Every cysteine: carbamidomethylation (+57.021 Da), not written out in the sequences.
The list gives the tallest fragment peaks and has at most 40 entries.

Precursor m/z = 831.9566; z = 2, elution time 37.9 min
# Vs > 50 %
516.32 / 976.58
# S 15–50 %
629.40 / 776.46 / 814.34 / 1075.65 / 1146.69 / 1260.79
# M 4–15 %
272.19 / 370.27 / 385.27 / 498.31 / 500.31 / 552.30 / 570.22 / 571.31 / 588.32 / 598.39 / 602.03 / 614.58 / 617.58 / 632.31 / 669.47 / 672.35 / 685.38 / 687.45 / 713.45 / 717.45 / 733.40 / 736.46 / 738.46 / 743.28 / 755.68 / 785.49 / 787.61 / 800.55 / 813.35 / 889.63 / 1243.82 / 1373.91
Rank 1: TTSLNAVSLFIPSNAK
Conf.: secure, 99%
Elemental formula: C74H123N19O24
Precursor mass error: -0.1 ppm
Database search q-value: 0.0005
Explained peaks: y5 at 516.32, y6 at 629.40, y7 at 776.46, y8 at 889.63, y9 at 976.58, y10 at 1075.65, y11 at 1146.69, y12 at 1260.79, y13 at 1373.91, b6 at 588.32, b7 at 687.45, y5-18 at 498.31, y12-17 at 1243.82, b3-18 at 272.19, b4-18 at 385.27, b5-17 at 500.31, b6-18 at 570.22, b6-17 at 571.31, b7-18 at 669.47

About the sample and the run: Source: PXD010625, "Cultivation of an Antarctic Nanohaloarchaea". Sample details: run type: fraction series; organism: Candidatus Nanohaloarchaeum antarcticus with Halorubrum lacusprofundi (enrichment co-culture); material: cells (whole cell protein extract); extract: SDS-PAGE gel slice, in-gel trypsin digest; fraction: gel slice 175-315 kDa. Proteolysis was carried out with trypsin. Mass spectrometer used: Orbitrap Fusion Lumos. The fragment scans are low resolution (about ±0.5 m/z).